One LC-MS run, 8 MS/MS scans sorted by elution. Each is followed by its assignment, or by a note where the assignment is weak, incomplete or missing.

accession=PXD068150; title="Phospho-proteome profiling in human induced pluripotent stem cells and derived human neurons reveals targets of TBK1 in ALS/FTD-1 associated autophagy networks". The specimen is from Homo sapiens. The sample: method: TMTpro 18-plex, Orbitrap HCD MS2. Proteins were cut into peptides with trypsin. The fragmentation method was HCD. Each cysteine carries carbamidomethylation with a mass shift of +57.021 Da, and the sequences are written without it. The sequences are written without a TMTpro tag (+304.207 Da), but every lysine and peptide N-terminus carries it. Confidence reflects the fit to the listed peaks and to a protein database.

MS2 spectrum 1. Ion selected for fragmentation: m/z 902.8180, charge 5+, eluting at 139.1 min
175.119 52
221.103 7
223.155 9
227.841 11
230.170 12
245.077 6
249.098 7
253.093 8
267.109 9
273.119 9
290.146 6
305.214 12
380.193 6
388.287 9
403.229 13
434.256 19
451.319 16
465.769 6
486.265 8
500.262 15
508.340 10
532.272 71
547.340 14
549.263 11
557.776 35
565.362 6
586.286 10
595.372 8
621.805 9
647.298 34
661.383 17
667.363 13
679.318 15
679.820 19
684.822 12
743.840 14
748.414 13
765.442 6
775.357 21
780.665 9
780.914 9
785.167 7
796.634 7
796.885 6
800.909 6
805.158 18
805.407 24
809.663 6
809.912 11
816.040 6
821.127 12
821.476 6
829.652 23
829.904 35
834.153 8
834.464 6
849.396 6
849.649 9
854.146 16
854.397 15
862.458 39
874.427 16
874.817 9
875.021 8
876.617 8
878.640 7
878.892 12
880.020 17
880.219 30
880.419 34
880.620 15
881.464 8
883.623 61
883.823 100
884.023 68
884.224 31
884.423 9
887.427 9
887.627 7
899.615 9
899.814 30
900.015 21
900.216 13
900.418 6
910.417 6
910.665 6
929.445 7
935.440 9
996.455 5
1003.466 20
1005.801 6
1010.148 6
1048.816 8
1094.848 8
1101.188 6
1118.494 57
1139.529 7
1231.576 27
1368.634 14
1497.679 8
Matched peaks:
  175.119 y1
  290.146 y2
  403.229 y3
  532.272 y4
  434.256 b1
  547.340 b2
  661.383 b3
  748.414 b4
  862.458 b5
  500.262 b6++
  557.776 b7++
  586.286 b8++
  621.805 b9++
  679.318 b10++
  743.840 b11++
  273.119 y2-NH3
  796.885 y13-NH3++
  549.263 b7-NH3++
  834.464 a5
  380.193 int IEH
  305.214 tag ion
  679.820 b10++ 13C
Peptide: ELNSNHDGADETS[Phospho]EKEQQEAIEHIDEVQNEIDR
Probability correct: 0.65
Other possibilities: ELNSNHDGADET[Phospho]SEKEQQEAIEHIDEVQNEIDR, probability 0.30
The fragments leave the site open.
From protein: Isoform 2 of Protein SET (SET, Q01105-2)
Position in protein: 12-44

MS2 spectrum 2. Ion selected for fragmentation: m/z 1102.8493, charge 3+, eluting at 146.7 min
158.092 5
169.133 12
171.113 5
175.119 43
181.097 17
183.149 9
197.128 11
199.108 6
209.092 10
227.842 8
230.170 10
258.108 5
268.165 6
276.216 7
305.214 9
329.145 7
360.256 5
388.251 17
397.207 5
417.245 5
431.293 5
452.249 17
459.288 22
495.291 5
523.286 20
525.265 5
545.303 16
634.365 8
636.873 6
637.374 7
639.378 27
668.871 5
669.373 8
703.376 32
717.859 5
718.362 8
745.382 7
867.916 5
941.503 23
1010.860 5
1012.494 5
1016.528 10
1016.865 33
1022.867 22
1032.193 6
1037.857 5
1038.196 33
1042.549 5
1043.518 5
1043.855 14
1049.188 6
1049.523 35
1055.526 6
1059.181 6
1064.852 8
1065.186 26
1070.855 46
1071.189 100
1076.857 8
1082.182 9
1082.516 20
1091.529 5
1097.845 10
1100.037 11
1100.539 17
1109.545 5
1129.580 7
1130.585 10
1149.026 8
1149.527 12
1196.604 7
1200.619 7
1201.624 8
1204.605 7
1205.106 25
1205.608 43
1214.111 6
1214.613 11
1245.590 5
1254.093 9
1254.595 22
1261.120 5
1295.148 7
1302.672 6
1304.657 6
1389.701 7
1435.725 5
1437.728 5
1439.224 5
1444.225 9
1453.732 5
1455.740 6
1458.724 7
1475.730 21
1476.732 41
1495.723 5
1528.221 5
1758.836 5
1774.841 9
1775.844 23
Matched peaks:
  175.119 y1
  417.245 y3
  545.303 y4
  745.382 y6
  941.503 y8
  1042.549 y9
  1129.580 y10
  1200.619 y11
  1475.730 y14
  1774.841 y17
  452.249 b1
  523.286 b2
  158.092 y1-NH3
  1204.605 y23-H3PO4++
  459.288 b2-CH4SO
  703.376 b4-H3PO4
  634.365 b9-H3PO4++
  717.859 b10-H3PO4++
  495.291 a2
  305.214 tag ion
  718.362 b10-H3PO4++ 13C
  1130.585 y10 13C
  1201.624 y11 13C
Peptide: M[Oxidation]APT[Phospho]PIPTRS[Phospho]PSDSSTASTPVAEQIER
Probability correct: 0.95
Bonds covered: 12 of 26
From protein: Drebrin (DBN1, Q16643)
Position in protein: 328-354

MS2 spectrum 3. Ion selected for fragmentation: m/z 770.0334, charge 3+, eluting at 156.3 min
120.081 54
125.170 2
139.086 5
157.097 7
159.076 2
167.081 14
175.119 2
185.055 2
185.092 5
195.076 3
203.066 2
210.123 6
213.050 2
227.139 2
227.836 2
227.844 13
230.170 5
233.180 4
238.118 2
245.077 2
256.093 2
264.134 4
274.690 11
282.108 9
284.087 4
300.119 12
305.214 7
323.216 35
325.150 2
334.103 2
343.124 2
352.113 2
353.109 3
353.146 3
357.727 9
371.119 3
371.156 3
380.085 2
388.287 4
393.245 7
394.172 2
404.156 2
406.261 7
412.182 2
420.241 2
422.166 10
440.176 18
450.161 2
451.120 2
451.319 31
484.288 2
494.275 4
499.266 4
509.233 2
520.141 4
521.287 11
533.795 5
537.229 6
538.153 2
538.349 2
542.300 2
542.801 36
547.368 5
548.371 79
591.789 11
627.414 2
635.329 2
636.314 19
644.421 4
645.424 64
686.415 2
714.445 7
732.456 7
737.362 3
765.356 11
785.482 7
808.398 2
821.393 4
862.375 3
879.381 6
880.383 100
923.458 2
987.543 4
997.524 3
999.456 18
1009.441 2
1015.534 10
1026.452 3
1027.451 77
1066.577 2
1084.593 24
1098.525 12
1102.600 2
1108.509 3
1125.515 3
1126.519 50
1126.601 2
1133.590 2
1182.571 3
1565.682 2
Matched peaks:
  451.319 y1
  548.371 y2
  274.690 y2++
  645.424 y3
  323.216 y3++
  1182.571 y8
  591.789 y8++
  406.261 b1
  521.287 b2
  636.314 b3
  765.356 b4
  880.383 b5
  1027.451 b6
  1126.519 b7
  627.414 y3-H2O
  714.445 y4-H3PO4
  357.727 y4-H3PO4++
  785.482 y5-H3PO4
  393.245 y5-H3PO4++
  987.543 y7-H3PO4
  494.275 y7-H3PO4++
  1084.593 y8-H3PO4
  542.801 y8-H3PO4++
  862.375 b5-H2O
  1009.441 b6-H2O
  1108.509 b7-H2O
  1565.682 b12-H3PO4
  737.362 a4
  999.456 a6
  1098.525 a7
  157.097 int PS-CO
  167.081 int PS-H2O
  185.055 int SD-H2O
  185.092 int PS
  203.066 int SD
  245.077 int DE
  282.108 int PSD-H2O
  300.119 int PSD
  371.156 int PSDA
  451.120 int DAS[Phospho]P
  538.153 int PSDAS[Phospho]
  120.081 F immonium
  305.214 tag ion
Peptide: TDDEDFVPSDAS[Phospho]PPK
Probability correct: 0.95
Bonds covered: 10 of 14
From protein: DNA topoisomerase 2-alpha (TOP2A, P11388)
Position in protein: 1343-1357

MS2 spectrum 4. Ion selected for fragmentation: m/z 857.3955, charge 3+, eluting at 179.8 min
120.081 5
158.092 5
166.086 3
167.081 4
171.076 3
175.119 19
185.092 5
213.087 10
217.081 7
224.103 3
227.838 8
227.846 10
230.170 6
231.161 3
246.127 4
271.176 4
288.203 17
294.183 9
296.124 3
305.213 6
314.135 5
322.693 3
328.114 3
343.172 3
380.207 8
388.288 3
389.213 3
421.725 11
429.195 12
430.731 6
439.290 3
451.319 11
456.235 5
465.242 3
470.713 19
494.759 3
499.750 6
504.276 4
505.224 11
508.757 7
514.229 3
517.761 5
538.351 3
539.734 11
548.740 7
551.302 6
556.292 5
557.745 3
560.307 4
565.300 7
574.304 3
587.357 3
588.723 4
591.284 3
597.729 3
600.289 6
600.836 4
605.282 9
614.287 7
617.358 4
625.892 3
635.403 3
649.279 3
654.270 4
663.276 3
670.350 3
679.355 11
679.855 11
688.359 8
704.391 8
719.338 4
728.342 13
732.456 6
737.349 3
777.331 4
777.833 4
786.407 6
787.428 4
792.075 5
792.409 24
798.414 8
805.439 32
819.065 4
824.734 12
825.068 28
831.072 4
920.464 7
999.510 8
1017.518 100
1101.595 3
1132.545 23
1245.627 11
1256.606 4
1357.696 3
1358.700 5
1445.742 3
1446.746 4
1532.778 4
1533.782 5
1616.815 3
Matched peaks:
  175.119 y1
  288.203 y2
  504.276 y4
  617.358 y5
  704.391 y6
  805.439 y7
  920.464 y8
  1017.518 y9
  1132.545 y10
  1245.627 y11
  679.855 y12++
  1445.742 y13
  1532.778 y14
  231.161 b1++
  343.172 b3++
  429.195 b5++
  663.276 b9++
  777.331 b11++
  158.092 y1-NH3
  271.176 y2-NH3
  787.428 y7-H2O
  999.510 y9-H2O
  587.357 b3-H3PO4
  294.183 b3-H3PO4++
  322.693 b4-H3PO4++
  380.207 b5-H3PO4++
  470.713 b6-H3PO4++
  514.229 b7-H3PO4++
  557.745 b8-H3PO4++
  597.729 b8-H2O++
  614.287 b9-H3PO4++
  654.270 b9-H2O++
  728.342 b11-H3PO4++
  824.734 p-H3PO4+++
  185.092 int DP-CO
  213.087 int DP
  217.081 int DT
  296.124 int PDT-H2O
  314.135 int PDT
  328.114 int DPD
  305.213 tag ion
  777.833 b11++ 13C
  825.068 p-H3PO4+++ 13C
  1446.746 y13 13C
  1533.782 y14 13C
Peptide: RGS[Phospho]GDT[Phospho]SSLIDPDTSLSELR
Probability correct: 0.80
Other possibilities: RGS[Phospho]GDTS[Phospho]SLIDPDTSLSELR, probability 0.15
The fragments leave the site open.
From protein: Leucine-rich repeat flightless-interacting protein 2 (LRRFIP2, Q9Y608)
Position in protein: 326-345

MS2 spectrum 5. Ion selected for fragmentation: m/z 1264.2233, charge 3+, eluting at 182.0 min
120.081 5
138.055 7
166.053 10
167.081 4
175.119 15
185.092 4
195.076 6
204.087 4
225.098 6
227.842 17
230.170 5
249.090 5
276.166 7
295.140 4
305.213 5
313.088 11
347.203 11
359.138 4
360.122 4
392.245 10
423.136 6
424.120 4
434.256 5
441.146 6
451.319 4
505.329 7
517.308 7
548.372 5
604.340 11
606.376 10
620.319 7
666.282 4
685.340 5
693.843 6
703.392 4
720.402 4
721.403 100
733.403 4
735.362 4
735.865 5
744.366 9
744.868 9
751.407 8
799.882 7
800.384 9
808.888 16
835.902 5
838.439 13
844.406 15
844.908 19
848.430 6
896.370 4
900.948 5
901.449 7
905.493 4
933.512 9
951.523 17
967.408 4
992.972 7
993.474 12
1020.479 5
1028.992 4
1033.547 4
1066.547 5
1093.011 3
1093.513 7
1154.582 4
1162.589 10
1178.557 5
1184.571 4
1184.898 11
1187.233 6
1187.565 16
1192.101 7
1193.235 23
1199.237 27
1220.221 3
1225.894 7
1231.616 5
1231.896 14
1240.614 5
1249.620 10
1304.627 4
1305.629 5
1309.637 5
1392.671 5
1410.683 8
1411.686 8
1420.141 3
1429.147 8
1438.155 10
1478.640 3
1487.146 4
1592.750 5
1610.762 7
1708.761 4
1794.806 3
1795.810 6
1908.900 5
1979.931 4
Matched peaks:
  175.119 y1
  276.166 y2
  347.203 y3
  517.308 y5
  604.340 y6
  751.407 y7
  838.439 y8
  951.523 y9
  1066.547 y10
  1240.614 y12
  392.245 b1
  505.329 b2
  606.376 b3
  721.403 b4
  905.493 b6
  1033.547 b7
  1162.589 b8
  1249.620 b9
  693.843 b10++
  744.366 b11++
  808.888 b12++
  844.406 b13++
  900.948 b14++
  733.403 y7-H2O
  933.512 y9-H2O
  1309.637 y13-H3PO4
  1410.683 y14-H3PO4
  1610.762 y16-H3PO4
  703.392 b4-H2O
  1231.616 b9-H2O
  735.362 b11-H2O++
  799.882 b12-H2O++
  992.972 b16-H3PO4++
  1093.011 b18-H3PO4++
  167.081 int PS-H2O
  185.092 int PS
  225.098 int SH
  666.282 int PSQESH
  120.081 F immonium
  305.213 tag ion
  735.865 b11-H2O++ 13C
  744.868 b11++ 13C
  800.384 b12-H2O++ 13C
  844.908 b13++ 13C
  901.449 b14++ 13C
  993.474 b16-H3PO4++ 13C
  1093.513 b18-H3PO4++ 13C
  1411.686 y14-H3PO4 13C
Peptide: SLTDPSQESHTEAIS[Phospho]DAETS[Phospho]SSDISFSGIATR
Probability correct: 0.80
Other possibilities: SLTDPSQESHTEAIS[Phospho]DAETSSS[Phospho]DISFSGIATR, probability 0.10
The fragments leave the site open.
From protein: Deoxynucleotidyltransferase terminal-interacting protein 2 (DNTTIP2, Q5QJE6)
Position in protein: 170-201

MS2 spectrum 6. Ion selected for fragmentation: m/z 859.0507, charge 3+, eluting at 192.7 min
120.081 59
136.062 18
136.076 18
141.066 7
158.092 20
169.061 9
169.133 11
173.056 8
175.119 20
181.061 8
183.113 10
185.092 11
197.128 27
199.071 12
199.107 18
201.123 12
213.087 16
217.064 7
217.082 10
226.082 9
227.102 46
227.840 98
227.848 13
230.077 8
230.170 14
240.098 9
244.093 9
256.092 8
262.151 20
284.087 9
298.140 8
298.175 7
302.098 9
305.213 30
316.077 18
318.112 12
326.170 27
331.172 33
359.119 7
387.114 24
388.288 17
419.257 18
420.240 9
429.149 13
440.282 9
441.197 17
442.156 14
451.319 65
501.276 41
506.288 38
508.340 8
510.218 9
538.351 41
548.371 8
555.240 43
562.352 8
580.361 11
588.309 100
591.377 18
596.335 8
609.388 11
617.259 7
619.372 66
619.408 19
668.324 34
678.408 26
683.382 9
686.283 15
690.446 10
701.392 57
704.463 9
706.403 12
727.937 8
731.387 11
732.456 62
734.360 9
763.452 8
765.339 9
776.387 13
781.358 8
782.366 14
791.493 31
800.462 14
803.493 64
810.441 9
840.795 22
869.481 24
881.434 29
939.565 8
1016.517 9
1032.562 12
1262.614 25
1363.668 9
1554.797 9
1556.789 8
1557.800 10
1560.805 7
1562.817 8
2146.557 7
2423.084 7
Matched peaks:
  175.119 y1
  262.151 y2
  429.149 y3
  686.283 y6
  419.257 b1
  506.288 b2
  619.372 b3
  732.456 b4
  803.493 b5
  1032.562 b8
  1262.614 b10
  1363.668 b11
  158.092 y1-NH3
  331.172 y3-H3PO4
  501.276 y5-H3PO4
  588.309 y6-H3PO4
  701.392 y7-H3PO4
  781.358 y7-H2O
  800.462 y8-H3PO4
  591.377 a3
  704.463 a4
  230.077 int GGD
  305.213 tag ion
Peptide: NSLLAGGDDDTM[Oxidation]S[Phospho]VISGIS[Phospho]SR
Probability correct: 0.95
Bonds covered: 12 of 20
From protein: Cohesin subunit SA-2 (STAG2, Q8N3U4)
Position in protein: 1046-1066

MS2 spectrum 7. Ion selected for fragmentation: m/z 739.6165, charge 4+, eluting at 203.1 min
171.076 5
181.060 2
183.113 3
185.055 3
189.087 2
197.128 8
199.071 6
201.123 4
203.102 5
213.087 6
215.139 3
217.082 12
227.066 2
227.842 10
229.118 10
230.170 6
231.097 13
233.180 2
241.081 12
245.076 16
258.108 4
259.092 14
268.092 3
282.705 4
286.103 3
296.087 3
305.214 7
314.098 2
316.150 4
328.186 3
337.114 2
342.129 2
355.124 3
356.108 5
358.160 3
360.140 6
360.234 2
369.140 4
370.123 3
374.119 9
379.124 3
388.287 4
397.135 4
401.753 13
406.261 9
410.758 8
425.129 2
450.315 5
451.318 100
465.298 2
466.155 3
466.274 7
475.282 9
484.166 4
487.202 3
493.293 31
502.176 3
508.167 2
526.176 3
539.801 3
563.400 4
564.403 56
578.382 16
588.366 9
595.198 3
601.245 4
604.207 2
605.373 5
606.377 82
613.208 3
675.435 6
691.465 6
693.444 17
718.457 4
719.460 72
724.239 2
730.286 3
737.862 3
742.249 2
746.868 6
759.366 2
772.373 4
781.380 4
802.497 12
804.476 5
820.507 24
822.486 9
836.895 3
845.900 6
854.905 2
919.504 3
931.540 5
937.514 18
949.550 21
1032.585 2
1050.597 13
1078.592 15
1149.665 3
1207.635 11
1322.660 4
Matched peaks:
  451.318 y1
  564.403 y2
  282.705 y2++
  693.444 y3
  822.486 y4
  937.514 y5
  1050.597 y6
  1149.665 y7
  406.261 b1
  493.293 b2
  606.377 b3
  719.460 b4
  820.507 b5
  949.550 b6
  1078.592 b7
  1207.635 b8
  1322.660 b9
  675.435 y3-H2O
  804.476 y4-H2O
  919.504 y5-H2O
  1032.585 y6-H2O
  475.282 b2-H2O
  588.366 b3-H2O
  802.497 b5-H2O
  931.540 b6-H2O
  465.298 a2
  578.382 a3
  691.465 a4
  171.076 int TS-H2O
  183.113 int SL-H2O
  189.087 int TS
  197.128 int IT-H2O
  199.071 int SE-H2O
  201.123 int SL
  203.102 int TE-CO
  213.087 int TE-H2O
  215.139 int IT
  217.082 int SE
  227.066 int ED-H2O
  229.118 int EV
  231.097 int TE
  241.081 int EE-H2O
  245.076 int ED
  259.092 int EE
  316.150 int SEV
  328.186 int VLD
  342.129 int TEE-H2O
  356.108 int EED-H2O
  358.160 int LDE
  360.140 int TEE
  374.119 int EED
  487.202 int LDEE
  305.214 tag ion
Peptide: TSLITEEEDS[Phospho]TSEVLDEELK
Probability correct: 0.60
Other possibilities: TSLITEEEDST[Phospho]SEVLDEELK, probability 0.25; TSLITEEEDSTS[Phospho]EVLDEELK, probability 0.15
The fragments leave the site open.
From protein: Soluble lamin-associated protein of 75 kDa (FAM169A, Q9Y6X4)
Position in protein: 438-457

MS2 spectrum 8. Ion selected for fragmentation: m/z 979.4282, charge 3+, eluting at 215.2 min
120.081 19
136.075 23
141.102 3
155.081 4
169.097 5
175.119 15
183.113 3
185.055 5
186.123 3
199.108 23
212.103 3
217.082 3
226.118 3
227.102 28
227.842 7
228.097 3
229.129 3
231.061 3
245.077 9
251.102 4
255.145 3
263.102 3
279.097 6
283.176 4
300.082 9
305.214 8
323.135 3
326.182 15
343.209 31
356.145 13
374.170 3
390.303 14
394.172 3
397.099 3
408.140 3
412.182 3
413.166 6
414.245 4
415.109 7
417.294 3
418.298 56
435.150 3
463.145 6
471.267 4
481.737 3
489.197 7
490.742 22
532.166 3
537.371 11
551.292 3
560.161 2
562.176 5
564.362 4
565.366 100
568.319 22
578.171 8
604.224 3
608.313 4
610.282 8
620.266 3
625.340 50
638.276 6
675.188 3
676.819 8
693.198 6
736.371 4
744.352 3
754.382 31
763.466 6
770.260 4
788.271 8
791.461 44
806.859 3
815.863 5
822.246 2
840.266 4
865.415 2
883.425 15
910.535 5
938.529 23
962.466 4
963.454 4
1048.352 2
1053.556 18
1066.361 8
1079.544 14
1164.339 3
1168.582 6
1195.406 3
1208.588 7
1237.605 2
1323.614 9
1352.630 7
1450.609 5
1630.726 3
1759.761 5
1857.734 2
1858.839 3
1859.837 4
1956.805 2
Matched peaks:
  175.119 y1
  343.209 y3
  414.245 y4
  471.267 y5
  568.319 y6
  625.340 y7
  754.382 y8
  883.425 y9
  490.742 y10++
  1079.544 y11
  1208.588 y12
  1323.614 y13
  418.298 b1
  565.366 b2
  791.461 b4
  938.529 b5
  1053.556 b6
  1168.582 b7
  1450.609 b9
  1857.734 b12
  1956.805 b13
  229.129 y2-NH3
  326.182 y3-NH3
  551.292 y6-NH3
  608.313 y7-NH3
  736.371 y8-H2O
  865.415 y9-H2O
  962.466 y10-H2O
  963.454 y10-NH3
  481.737 y10-H2O++
  1237.605 b8-H3PO4
  1352.630 b9-H3PO4
  1630.726 b11-H3PO4
  1759.761 b12-H3PO4
  1858.839 b13-H3PO4
  390.303 a1
  537.371 a2
  763.466 a4
  910.535 a5
  141.102 int AP-CO
  155.081 int GP
  169.097 int AP
  199.108 int PE-CO
  212.103 int GPG
  217.082 int DE-CO
  226.118 int PGA
  227.102 int PE
  231.061 int DD
  245.077 int DE
  251.102 int DY-CO
  263.102 int FD
  279.097 int DY
  356.145 int PEE
  374.170 int FPE
  408.140 int YDE
  413.166 int PEEG
  489.197 int PEFD
  604.224 int PEFDD
  120.081 F immonium
  136.075 Y immonium
  305.214 tag ion
  1859.837 b13-H3PO4 13C
Peptide: LFPEFDDS[Phospho]DYDEVPEEGPGAPAR
Probability correct: 0.99
Bonds covered: 19 of 22
From protein: Arf-GAP with Rho-GAP domain, ANK repeat and PH domain-containing protein 1 (ARAP1, Q96P48)
Position in protein: 222-244